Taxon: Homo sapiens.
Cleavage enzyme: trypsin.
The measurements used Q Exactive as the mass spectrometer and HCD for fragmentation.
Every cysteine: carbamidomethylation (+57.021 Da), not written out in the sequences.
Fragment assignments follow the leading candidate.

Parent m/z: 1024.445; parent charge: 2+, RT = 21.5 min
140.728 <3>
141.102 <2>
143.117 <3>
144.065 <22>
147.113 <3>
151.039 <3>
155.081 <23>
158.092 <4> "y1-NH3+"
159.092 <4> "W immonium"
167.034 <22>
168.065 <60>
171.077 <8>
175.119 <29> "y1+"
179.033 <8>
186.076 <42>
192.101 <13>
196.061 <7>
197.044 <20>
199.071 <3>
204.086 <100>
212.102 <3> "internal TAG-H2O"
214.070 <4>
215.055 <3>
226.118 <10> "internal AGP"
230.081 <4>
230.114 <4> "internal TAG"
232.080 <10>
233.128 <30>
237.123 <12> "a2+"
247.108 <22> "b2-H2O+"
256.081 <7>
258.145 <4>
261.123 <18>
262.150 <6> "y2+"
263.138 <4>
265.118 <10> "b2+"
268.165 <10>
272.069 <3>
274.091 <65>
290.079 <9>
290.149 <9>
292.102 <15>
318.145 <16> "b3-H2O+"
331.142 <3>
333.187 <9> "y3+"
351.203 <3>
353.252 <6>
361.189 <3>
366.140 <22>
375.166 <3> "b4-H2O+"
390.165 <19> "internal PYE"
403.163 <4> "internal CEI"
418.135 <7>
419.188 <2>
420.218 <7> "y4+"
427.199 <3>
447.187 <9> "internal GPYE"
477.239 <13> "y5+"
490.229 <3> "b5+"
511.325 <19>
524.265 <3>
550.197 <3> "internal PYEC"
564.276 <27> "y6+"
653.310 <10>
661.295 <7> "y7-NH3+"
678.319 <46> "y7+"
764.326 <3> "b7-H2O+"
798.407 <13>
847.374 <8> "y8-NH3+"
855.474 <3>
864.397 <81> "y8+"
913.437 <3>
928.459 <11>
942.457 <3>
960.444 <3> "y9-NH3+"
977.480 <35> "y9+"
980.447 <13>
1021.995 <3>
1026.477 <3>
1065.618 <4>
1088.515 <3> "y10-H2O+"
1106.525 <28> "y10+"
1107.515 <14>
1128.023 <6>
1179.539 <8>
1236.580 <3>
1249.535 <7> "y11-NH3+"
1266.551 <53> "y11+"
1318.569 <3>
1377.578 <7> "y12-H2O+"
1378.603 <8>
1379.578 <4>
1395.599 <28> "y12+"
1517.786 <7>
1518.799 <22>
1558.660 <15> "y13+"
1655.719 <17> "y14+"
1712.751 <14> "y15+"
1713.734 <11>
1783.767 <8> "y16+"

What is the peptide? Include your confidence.
YTAGPYECEIWNSGSASR (confidence 0.99)